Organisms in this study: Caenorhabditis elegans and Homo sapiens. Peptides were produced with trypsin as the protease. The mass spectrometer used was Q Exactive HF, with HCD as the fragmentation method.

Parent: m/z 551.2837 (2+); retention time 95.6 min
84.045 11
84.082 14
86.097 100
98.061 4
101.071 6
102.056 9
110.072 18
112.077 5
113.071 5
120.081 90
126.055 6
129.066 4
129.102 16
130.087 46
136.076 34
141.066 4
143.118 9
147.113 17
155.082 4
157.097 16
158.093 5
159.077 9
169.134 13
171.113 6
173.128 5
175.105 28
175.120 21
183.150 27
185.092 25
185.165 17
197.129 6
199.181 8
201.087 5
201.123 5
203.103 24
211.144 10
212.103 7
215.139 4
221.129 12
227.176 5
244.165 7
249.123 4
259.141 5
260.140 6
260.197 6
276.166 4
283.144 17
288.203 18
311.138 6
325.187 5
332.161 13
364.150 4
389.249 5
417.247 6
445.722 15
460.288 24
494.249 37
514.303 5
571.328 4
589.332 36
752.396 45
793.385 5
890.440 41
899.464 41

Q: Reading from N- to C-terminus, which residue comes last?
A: R = arginine.

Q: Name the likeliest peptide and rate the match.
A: TTFYEALTR [0.99]

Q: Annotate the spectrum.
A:
* 175.120 = y1
* 276.166 = y2
* 389.249 = y3
* 460.288 = y4
* 589.332 = y5
* 752.396 = y6
* 899.464 = y7
* 203.103 = b2
* 158.093 = y1-NH3
* 259.141 = y2-NH3
* 185.092 = b2-H2O
* 332.161 = b3-H2O
* 197.129 = int(LT-H2O)
* 201.087 = int(EA)
* 215.139 = int(LT)
* 221.129 = int(TF-CO)
* 249.123 = int(TF)
* 283.144 = int(FY-CO)
* 311.138 = int(FY)
* 364.150 = int(YEA)
* 84.045 = immonium E-H2O
* 86.097 = immonium L/I
* 102.056 = immonium E
* 120.081 = immonium F
* 136.076 = immonium Y

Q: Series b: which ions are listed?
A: b2.

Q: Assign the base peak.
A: Ion immonium L/I is the peak at m/z 86.097: the immonium ion of leucine or isoleucine.

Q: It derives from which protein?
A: Exportin-7 (xpo-7, Q18476, Caenorhabditis elegans), residues 670 to 678.

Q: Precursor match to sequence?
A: The calculated m/z comes out at 551.2824, for an error of +2.4 ppm.